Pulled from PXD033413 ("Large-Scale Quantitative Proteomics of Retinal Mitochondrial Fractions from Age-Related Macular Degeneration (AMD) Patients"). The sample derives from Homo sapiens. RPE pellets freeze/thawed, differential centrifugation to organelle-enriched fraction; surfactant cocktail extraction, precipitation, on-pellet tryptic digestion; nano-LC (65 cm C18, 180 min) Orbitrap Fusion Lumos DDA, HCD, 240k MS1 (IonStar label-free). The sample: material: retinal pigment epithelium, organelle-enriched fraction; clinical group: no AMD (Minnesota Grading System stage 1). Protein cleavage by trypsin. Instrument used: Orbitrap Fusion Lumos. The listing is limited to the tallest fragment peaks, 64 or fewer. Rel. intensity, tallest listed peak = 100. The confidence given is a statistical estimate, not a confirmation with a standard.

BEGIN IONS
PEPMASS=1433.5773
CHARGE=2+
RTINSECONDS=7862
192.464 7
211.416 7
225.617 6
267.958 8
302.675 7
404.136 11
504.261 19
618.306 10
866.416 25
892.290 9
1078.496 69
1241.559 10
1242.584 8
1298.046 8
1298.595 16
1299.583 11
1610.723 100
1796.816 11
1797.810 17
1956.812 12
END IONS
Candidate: DGSDYEGWC[Carbamidomethyl]WPGSAGYPDFTNPTMR (probable)
Modifications: carbamidomethylation on C9
Theoretical neutral mass: 2865.1435 Da
Error: -1.2 ppm
Backbone bonds with an ion: 9 of 24
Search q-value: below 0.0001
Protein match: Neutral alpha-glucosidase AB (GANAB, Q14697)
Protein positions: 494-518
Organism: Homo sapiens
Order not fixed by the main ion series: D1-W8, P11-A14, P17-D18, F19-T20, P22-R25
Peaks accounted for:
y4: 504.261
y5: 618.306
y7: 866.416
y9: 1078.496
y10: 1241.559
y11: 1298.595
y15: 1610.723
y16: 1796.816
y17: 1956.812
int GWC[Carbamidomethyl]: 404.136
y16 M+1: 1797.810